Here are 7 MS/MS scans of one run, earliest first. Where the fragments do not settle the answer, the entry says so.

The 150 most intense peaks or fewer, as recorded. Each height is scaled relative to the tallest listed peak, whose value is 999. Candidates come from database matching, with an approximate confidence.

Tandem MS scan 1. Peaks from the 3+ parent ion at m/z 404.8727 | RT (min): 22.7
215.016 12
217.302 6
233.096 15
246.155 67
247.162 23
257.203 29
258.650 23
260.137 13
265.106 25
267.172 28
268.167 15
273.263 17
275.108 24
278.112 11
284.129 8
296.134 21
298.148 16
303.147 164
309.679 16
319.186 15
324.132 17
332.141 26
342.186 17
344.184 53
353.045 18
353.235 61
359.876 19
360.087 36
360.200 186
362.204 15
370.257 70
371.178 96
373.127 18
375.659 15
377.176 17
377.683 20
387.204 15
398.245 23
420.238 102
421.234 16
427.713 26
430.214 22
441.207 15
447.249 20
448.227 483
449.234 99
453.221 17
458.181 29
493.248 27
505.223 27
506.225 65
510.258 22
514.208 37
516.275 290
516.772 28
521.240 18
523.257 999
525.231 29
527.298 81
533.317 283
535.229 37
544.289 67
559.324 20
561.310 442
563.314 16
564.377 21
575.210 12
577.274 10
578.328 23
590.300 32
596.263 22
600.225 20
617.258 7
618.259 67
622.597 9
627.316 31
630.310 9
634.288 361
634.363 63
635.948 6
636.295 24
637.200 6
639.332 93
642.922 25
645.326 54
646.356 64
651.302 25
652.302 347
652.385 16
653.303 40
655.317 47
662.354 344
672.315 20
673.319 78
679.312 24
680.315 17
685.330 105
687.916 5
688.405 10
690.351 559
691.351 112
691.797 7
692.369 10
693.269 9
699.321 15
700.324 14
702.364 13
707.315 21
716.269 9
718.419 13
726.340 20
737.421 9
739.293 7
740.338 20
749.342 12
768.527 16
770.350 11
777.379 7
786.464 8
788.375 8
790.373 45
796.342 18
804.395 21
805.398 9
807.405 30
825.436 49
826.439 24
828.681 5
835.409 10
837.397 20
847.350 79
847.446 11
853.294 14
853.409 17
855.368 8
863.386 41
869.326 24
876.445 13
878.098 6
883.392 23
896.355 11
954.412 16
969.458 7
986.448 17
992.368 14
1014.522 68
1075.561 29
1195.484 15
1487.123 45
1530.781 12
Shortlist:
1) YRQLEYNAR (confidence 99%)
Formula: C53H81N17O16 | Monoisotopic mass: 1211.6047 Da | Stretches of unproven order: Y1-Q3, A8-R9
Peak labels: y2+ (246.155) | y3+ (360.200) | y4+ (523.257) | y5+ (652.302) | b3+ (448.227) | b4+ (561.310) | b5+ (690.351) | b6+ (853.409) | y3-H2O+ (342.186) | y4-NH3+ (506.225) | y5-H2O+ (634.288) | y8-H2O++ (516.275) | b2-NH3+ (303.147) | b3-H2O+ (430.214) | b4-NH3+ (544.289) | b5-NH3+ (673.319) | b6-H2O+ (835.409) | a3+ (420.238) | a4+ (533.317) | a5+ (662.354) | int. YN (278.112) | int. RQL (398.245) | b3+ iso1 (449.234) | y8-H2O++ iso1 (516.772) | y5+ iso1 (653.303) | b5+ iso1 (691.351)

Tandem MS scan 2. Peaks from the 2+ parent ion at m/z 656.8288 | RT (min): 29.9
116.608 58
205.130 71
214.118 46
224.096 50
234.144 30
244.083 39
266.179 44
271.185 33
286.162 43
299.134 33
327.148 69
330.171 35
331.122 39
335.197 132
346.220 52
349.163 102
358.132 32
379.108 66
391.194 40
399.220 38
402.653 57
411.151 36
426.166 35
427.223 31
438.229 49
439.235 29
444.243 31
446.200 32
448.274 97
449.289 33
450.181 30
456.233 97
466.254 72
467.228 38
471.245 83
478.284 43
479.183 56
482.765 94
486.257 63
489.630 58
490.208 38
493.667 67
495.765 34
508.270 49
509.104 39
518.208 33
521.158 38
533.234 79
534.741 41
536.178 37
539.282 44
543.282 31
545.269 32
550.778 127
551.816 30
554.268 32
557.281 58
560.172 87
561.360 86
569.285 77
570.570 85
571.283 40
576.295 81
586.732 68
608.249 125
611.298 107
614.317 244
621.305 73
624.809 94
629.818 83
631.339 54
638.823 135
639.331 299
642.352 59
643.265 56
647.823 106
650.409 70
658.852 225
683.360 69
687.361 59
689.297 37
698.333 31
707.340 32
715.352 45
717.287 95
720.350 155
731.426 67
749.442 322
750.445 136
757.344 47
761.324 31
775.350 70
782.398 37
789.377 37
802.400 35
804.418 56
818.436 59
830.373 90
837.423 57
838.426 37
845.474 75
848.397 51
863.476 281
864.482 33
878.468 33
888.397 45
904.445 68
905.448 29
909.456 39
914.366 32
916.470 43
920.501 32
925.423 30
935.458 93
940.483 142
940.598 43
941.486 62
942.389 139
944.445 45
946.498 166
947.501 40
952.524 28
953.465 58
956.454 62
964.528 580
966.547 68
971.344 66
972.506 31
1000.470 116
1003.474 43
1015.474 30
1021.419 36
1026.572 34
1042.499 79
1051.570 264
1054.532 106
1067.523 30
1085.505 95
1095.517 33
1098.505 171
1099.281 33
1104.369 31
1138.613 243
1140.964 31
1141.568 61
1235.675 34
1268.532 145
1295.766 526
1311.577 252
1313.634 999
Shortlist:
1) SSSSTNTSLLTSK (confidence 99%)
Formula: C52H93N15O24 | Monoisotopic mass: 1311.6518 Da | Stretches of unproven order: T7-S8, S12-K13
Peak labels: y2+ (234.144) | y3+ (335.197) | y4+ (448.274) | y5+ (561.360) | y7+ (749.442) | y8+ (863.476) | y9+ (964.528) | y9++ (482.765) | y10+ (1051.570) | y11+ (1138.613) | b5+ (450.181) | y7-H2O+ (731.426) | y8-H2O+ (845.474) | b4-H2O+ (331.122) | p-H2O++ (647.823) | y7+ iso1 (750.445) | y8+ iso1 (864.482)

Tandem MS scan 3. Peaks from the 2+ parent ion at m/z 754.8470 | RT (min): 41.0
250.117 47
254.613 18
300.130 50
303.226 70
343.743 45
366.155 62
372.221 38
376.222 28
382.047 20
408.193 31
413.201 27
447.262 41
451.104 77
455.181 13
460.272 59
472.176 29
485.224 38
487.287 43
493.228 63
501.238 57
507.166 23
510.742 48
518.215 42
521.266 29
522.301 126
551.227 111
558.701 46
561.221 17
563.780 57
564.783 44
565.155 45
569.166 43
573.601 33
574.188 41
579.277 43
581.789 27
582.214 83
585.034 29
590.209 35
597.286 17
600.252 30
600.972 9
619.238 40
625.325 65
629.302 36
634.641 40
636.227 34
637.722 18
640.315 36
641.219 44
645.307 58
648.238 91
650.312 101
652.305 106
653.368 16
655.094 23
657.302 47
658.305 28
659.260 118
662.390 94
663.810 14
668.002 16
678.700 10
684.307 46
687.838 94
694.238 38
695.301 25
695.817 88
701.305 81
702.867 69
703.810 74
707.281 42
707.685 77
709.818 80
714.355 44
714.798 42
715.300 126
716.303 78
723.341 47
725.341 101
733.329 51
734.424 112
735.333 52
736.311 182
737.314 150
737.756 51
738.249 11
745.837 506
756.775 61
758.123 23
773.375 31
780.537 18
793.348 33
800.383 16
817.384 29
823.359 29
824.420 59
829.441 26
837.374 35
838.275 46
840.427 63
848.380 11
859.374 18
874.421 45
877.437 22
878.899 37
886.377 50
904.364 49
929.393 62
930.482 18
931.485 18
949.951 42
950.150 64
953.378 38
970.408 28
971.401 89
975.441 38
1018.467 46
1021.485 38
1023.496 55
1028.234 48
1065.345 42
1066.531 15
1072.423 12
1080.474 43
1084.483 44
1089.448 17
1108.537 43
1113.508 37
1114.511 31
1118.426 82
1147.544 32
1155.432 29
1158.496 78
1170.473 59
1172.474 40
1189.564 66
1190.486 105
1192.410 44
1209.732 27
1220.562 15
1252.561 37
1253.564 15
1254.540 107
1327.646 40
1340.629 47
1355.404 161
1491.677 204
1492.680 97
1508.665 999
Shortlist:
1) QQSGSELEELM(ox)NK (confidence 90%)
Formula: C60H101N17O26S | Monoisotopic mass: 1507.6824 Da | Stretches of unproven order: S3-G4, E6-E8, M11-K13
Peak labels: y3+ (408.193) | y4+ (521.266) | y5+ (650.312) | y8+ (1021.485) | y9+ (1108.537) | y11+ (1252.561) | b8+ (859.374) | y7-H2O+ (874.421) | y10-H2O+ (1147.544) | b9-H2O+ (970.408) | b9-NH3+ (971.401) | b10-NH3+ (1084.483) | p-H2O++ (745.837) | y11+ iso1 (1253.564)

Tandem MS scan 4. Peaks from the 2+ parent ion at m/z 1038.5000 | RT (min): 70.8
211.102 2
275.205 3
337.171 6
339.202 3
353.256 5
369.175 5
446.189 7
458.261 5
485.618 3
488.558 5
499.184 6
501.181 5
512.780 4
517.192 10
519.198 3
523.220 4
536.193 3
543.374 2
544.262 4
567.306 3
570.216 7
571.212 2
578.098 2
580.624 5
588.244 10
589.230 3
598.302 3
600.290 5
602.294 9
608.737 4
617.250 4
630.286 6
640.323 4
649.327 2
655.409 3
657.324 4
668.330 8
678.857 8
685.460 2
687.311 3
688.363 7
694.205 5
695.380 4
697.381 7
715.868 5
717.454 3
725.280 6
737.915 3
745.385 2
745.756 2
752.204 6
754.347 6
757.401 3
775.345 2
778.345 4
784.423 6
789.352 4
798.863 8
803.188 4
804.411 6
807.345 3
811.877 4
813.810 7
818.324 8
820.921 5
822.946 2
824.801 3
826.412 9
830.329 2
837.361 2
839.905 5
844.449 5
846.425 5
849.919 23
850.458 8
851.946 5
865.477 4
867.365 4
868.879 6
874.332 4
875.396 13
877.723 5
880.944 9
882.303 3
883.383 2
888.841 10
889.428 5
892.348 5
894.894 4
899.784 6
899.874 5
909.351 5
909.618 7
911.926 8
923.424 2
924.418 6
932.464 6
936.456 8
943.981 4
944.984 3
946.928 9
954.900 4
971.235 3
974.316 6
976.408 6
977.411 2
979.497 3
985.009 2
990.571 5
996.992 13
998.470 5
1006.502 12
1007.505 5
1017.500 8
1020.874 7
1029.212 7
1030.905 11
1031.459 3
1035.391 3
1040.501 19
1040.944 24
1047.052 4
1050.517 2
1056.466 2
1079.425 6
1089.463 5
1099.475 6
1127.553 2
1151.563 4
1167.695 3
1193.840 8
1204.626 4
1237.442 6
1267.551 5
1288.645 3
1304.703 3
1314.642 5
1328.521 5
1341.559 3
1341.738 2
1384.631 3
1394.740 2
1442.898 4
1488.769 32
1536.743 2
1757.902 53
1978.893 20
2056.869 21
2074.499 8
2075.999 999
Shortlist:
1) (ac)-M(ox)EPTAPSLTEEDLTEVKK (confidence 60%)
Peak labels: y2+ (275.205) | y6+ (717.454) | y11+ (1304.703) | y13+ (1488.769) | y16+ (1757.902) | y17++ (943.981) | b4+ (517.192) | b5+ (588.244) | b4-H2O+ (499.184) | b5-H2O+ (570.216) | b12-H2O+ (1341.559) | p-CH4SO++ (1006.502) | p+ (2075.999)

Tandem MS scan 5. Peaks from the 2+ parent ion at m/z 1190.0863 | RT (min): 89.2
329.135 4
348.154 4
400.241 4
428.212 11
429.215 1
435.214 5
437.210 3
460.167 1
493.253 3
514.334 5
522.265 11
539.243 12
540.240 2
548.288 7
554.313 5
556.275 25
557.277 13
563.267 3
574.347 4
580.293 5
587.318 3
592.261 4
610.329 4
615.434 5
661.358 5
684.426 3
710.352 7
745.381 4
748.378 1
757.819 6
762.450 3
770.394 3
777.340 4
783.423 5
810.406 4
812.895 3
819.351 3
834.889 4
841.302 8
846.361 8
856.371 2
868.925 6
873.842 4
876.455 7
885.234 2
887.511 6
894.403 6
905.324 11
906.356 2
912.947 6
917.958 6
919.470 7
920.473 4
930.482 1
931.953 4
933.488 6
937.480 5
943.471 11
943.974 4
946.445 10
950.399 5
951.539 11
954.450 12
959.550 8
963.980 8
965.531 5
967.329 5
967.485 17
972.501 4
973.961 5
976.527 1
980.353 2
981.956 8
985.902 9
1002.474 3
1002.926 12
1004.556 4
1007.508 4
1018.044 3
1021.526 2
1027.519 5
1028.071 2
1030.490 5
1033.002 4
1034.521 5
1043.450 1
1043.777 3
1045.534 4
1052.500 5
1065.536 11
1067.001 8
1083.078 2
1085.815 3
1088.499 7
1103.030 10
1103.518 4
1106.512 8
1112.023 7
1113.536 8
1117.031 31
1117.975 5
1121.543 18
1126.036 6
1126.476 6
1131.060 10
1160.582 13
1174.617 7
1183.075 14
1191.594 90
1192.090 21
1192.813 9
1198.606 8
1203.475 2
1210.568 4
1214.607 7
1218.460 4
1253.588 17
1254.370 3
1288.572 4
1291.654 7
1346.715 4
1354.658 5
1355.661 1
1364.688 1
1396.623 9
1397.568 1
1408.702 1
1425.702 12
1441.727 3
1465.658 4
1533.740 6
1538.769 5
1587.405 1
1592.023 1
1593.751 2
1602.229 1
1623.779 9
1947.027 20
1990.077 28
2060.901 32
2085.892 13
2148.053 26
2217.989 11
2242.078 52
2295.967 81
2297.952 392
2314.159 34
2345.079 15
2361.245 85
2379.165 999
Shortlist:
1) LNEAQPSTIATSM(ox)RDSLIDSLT (confidence 60%)
Peak labels: y4+ (435.214) | y5+ (548.288) | y11+ (1253.588) | y12+ (1354.658) | y13+ (1425.702) | y14+ (1538.769) | b4+ (428.212) | b5+ (556.275) | b19++ (1030.490) | y18-H2O++ (967.485) | b5-NH3+ (539.243) | b9-NH3+ (937.480) | b10-H2O+ (1007.508) | b18-H2O++ (963.980) | b21-H2O+ (2242.078) | b21-H2O++ (1121.543) | p+ (2379.165) | b4+ iso1 (429.215) | b5+ iso1 (557.277) | y12+ iso1 (1355.661)

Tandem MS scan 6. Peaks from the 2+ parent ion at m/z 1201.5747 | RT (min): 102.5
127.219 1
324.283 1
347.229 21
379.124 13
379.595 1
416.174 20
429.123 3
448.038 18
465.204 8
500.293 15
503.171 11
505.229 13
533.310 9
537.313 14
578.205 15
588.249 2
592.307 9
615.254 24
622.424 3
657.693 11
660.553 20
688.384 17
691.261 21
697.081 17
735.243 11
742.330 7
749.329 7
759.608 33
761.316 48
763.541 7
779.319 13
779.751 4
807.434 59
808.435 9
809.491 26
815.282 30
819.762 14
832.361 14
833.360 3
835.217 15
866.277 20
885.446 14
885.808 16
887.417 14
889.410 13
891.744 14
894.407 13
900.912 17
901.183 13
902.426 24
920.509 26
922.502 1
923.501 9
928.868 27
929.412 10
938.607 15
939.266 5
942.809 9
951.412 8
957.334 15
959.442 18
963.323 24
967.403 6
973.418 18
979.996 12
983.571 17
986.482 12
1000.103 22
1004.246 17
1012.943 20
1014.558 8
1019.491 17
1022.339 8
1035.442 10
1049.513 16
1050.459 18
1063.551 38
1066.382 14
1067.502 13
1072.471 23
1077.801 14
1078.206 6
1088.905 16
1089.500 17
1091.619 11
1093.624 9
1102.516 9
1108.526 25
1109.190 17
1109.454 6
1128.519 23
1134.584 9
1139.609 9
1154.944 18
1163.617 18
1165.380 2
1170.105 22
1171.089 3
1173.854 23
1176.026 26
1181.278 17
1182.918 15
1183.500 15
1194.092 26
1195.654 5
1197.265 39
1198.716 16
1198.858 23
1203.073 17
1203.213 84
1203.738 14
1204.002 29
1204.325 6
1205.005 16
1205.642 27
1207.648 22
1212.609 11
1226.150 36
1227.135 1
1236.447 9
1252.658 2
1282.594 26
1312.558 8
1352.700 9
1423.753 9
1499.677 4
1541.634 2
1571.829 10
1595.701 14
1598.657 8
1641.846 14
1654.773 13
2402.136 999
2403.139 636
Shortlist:
1) SVDETTQAM(ox)AFDGIIFQGQSLK (confidence 90%)
Formula: C104H164N26O37S | Monoisotopic mass: 2401.1471 Da | Stretches of unproven order: S1-V2, D3-E4, D12-I14, F16-Q19, S20-K22
Peak labels: y3+ (347.229) | y7+ (807.434) | y8+ (920.509) | y11+ (1205.642) | y12+ (1352.700) | y13+ (1423.753) | y15+ (1641.846) | y16++ (885.446) | y18++ (986.482) | y20++ (1108.526) | b7+ (761.316) | b8+ (832.361) | b10+ (1050.459) | b15+ (1595.701) | b6-H2O+ (615.254) | p+ (2402.136) | y7+ iso1 (808.435) | b8+ iso1 (833.360) | p+ iso1 (2403.139)

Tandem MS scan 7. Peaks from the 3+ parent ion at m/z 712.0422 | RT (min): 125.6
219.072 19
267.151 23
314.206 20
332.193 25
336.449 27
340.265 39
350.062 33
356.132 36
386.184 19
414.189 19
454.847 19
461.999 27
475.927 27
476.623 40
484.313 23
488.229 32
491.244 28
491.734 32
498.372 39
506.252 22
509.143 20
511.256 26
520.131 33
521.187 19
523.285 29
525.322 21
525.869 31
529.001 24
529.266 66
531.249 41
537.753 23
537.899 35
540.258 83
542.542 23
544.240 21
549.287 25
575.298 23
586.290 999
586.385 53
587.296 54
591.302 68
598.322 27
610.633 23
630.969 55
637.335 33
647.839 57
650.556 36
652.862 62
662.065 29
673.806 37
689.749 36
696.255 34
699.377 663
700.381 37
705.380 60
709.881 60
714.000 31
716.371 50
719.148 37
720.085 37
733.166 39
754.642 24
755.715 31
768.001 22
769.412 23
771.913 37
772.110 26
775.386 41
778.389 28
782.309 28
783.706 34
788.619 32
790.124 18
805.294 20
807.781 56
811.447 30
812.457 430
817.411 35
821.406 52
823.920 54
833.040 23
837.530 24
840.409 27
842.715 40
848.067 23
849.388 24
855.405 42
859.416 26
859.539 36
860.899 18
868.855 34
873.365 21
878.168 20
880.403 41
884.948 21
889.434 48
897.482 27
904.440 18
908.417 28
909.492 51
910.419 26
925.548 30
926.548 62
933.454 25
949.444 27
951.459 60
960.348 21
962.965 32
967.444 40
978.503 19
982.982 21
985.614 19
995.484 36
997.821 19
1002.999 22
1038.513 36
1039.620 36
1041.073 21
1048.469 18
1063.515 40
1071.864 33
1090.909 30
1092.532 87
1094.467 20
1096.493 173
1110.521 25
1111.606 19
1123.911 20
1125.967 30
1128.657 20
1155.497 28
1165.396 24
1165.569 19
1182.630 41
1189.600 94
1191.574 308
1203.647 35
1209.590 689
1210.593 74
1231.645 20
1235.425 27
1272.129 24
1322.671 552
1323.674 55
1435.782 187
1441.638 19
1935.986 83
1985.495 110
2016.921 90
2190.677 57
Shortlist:
1) TSTYRDWVSLLILGPQER (confidence 90%)
Formula: C96H152N26O29 | Monoisotopic mass: 2133.1219 Da | Stretches of unproven order: T1-W7, V8-S9, P15-R18
Peak labels: y4+ (529.266) | y5+ (586.290) | y6+ (699.377) | y7+ (812.457) | y8+ (925.548) | b7+ (910.419) | b9+ (1096.493) | b10+ (1209.590) | b11+ (1322.671) | b12+ (1435.782) | y4-H2O+ (511.256) | b10-H2O+ (1191.574) | b12-NH3++ (709.881) | int. SLL (314.206) | y5+ iso1 (587.296) | y6+ iso1 (700.381) | b10+ iso1 (1210.593) | b11+ iso1 (1323.674)

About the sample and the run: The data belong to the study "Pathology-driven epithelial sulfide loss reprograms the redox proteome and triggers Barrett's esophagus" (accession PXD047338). The sample was obtained from Homo sapiens. Peptides were produced with trypsin as the protease. Instrument used: timsTOF Pro 2.